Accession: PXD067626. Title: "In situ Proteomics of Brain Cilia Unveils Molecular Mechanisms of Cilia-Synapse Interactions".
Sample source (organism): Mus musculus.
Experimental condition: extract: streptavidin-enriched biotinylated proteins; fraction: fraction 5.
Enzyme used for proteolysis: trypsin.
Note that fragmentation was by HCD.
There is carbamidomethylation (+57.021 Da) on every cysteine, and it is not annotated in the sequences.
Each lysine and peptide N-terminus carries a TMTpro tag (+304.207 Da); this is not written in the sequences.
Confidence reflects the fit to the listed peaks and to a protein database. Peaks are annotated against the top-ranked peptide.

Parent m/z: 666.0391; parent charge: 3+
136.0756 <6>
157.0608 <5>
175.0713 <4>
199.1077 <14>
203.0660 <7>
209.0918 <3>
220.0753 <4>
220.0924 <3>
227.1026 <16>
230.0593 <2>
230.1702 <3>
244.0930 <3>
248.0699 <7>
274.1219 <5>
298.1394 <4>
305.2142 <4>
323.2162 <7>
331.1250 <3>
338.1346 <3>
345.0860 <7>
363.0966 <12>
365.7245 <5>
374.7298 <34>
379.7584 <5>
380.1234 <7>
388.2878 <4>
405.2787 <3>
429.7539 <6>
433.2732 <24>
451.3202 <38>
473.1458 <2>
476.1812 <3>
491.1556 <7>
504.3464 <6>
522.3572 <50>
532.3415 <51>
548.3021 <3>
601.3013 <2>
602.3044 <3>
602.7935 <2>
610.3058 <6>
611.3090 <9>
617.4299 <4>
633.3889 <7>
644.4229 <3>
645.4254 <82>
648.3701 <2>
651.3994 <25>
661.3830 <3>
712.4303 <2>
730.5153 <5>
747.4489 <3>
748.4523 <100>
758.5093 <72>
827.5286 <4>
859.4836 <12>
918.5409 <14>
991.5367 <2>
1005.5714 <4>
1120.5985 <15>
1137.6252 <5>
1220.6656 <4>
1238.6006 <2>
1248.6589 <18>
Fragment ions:
y1: 451.3202
y2: 522.3572
y3: 651.3994
y4: 748.4523
y4 2+: 374.7298
y6: 991.5367
y8: 1238.6006
b1: 433.2732
b2: 532.3415
b3: 645.4254
b4: 758.5093
b5: 918.5409
b6: 1005.5714
b7: 1120.5985
b8: 1248.6589
y3-H2O: 633.3889
y4-H2O 2+: 365.7245
y5-NH3: 859.4836
y5-H2O 2+: 429.7539
a1: 405.2787
a2: 504.3464
a3: 617.4299
a4: 730.5153
a8: 1220.6656
internal-SD-CO: 175.0713
internal-PE-CO: 199.1077
internal-SD: 203.0660
internal-PE-H2O: 209.0918
internal-CS-CO: 220.0753
internal-PE: 227.1026
internal-CS-H2O: 230.0593
internal-DQ: 244.0930
internal-CS: 248.0699
internal-IC: 274.1219
internal-PEA: 298.1394
internal-SDQ: 331.1250
internal-CSD-H2O: 345.0860
internal-CSD: 363.0966
internal-ICSD: 476.1812
internal-CSDQ: 491.1556
intact tag: 305.2142
Shortlist:
1) QVLICSDQPEAK - confident, 99%
Modified residues: only the fixed ones
Explained intensity: 88%
Source protein: Metalloreductase STEAP3 (Steap3, Q8CI59)
Position in protein: 164-175
Species: Mus musculus
Observed mass: 1995.095 Da
Residues whose order the peaks leave open: none